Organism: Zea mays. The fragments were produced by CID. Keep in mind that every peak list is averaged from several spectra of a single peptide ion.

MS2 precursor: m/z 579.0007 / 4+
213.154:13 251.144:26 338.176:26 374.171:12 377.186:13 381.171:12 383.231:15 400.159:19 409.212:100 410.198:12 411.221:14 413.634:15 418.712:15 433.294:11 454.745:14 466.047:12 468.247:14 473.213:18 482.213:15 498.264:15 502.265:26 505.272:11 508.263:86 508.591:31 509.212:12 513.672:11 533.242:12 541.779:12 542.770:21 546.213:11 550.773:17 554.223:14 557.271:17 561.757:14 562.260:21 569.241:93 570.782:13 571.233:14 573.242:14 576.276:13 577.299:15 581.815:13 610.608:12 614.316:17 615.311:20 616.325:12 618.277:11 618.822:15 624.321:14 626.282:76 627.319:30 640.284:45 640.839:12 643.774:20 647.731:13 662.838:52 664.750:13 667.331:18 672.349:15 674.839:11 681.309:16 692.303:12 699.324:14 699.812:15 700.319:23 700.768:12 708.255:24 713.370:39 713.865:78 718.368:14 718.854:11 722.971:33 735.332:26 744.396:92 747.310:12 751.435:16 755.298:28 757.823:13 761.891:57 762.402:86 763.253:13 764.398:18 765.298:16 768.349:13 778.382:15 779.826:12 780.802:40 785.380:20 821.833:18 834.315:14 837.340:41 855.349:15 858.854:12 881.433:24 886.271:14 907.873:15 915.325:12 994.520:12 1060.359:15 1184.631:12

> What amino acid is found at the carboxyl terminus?
Arginine, i.e. R.

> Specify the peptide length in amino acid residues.
19 amino acid residues.

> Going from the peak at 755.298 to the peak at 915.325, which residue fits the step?
Subtraction gives 160.027, which matches the residue mass of cysteine (C) with carbamidomethylation (160.031).

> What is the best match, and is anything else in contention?
1) LHSIYGNEAHEFC[Carbamidomethyl]DAC[Carbamidomethyl]FSR	confident, 99%

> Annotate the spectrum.
251.144 b2; 338.176 b3; 409.212 y3; 561.757 b10++; 569.241 y4; 614.316 b5; 626.282 b11++; 640.284 y5; 664.750 y10++; 699.812 b12++; 700.319 b12++ 13C; 755.298 y6; 768.349 b7-NH3; 779.826 b13++; 785.380 b7; 837.340 b14++; 915.325 y7